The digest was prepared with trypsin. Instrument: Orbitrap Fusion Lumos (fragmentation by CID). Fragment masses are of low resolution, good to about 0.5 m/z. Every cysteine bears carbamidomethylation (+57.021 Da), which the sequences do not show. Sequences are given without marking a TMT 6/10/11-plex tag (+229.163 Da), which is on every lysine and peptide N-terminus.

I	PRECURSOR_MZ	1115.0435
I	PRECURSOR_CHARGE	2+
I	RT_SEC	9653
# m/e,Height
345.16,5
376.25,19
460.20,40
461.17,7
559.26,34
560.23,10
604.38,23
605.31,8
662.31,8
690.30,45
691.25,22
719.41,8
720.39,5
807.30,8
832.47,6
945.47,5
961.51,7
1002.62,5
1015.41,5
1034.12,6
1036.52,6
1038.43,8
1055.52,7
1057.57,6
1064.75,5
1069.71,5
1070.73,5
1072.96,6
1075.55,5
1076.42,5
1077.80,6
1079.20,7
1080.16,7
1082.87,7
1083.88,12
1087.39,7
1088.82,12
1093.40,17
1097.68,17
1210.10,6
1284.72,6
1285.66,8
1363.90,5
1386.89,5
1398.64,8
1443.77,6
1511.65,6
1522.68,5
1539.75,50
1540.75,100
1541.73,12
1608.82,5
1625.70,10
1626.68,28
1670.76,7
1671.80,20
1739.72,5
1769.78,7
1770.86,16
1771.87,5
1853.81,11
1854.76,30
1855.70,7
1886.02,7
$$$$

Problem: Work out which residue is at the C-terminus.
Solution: Lysine, written K.

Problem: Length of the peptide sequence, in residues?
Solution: A total of 15 residues.

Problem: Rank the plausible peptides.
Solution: DDVMPGTYCEIDLDK
Conf.: secure, 99%
Also possible: n/a

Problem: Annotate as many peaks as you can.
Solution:
345.16 → b1
376.25 → y1
460.20 → b2
461.17 → b2 13C
559.26 → b3
560.23 → b3 13C
604.38 → y3
605.31 → y3 13C
662.31 → a4
690.30 → b4
691.25 → b4 13C
719.41 → y4
832.47 → y5
945.47 → b7
961.51 → y6
1284.72 → y8
1522.68 → y11-NH3
1539.75 → y11
1625.70 → b12
1670.76 → y12
1769.78 → y13
1853.81 → b14

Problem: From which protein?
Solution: Transmembrane 9 superfamily member 3 (Tm9sf3, Q9ET30), residues 98 to 112.

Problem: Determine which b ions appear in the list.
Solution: b1, b2, b3, b4, b7, b12 and b14.